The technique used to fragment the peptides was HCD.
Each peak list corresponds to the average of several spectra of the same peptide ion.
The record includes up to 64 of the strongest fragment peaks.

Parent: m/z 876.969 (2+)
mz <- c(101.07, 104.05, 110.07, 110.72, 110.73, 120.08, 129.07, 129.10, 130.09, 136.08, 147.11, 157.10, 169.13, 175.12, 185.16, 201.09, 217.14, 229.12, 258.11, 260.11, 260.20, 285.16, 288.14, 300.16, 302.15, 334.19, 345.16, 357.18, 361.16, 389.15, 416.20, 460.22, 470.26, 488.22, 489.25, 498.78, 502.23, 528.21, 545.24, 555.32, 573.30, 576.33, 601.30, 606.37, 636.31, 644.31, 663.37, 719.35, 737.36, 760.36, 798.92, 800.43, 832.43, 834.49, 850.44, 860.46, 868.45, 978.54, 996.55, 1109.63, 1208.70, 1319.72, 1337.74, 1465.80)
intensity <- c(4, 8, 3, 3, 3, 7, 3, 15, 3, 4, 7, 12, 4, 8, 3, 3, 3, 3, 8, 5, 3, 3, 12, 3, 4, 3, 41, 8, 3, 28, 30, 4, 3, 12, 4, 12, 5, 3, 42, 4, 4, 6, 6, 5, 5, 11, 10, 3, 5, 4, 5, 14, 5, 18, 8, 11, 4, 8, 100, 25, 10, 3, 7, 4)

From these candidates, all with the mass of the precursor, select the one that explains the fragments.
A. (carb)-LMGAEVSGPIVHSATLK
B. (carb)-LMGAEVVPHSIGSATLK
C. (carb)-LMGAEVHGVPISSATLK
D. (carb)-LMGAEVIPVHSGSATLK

D
Matched b and y ions per candidate: 14 for A, 16 for B, 15 for C and 19 for D.

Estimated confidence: 0.99
Peak annotations: 147.11 = y1; 260.20 = y2; 576.33 = y6; 663.37 = y7; 800.43 = y8; 996.55 = y10; 498.78 = y10^2; 1109.63 = y11; 555.32 = y11^2; 1208.70 = y12; 1337.74 = y13; 1465.80 = y15; 798.92 = y16^2; 157.10 = b1; 288.14 = b2; 345.16 = b3; 416.20 = b4; 545.24 = b5; 644.31 = b6; 130.09 = y1-NH3; 978.54 = y10-H2O; 1319.72 = y13-H2O; 129.10 = a1; 868.45 = p-NH3^2; 101.07 = internal-GA-CO; 129.07 = internal-GA; 201.09 = internal-AE; 229.12 = internal-EV; 258.11 = internal-GAE; 260.11 = internal-MGA; 300.16 = internal-AEV; 334.19 = internal-PVH; 357.18 = internal-GAEV; 389.15 = internal-MGAE; 104.05 = imm M; 110.07 = imm H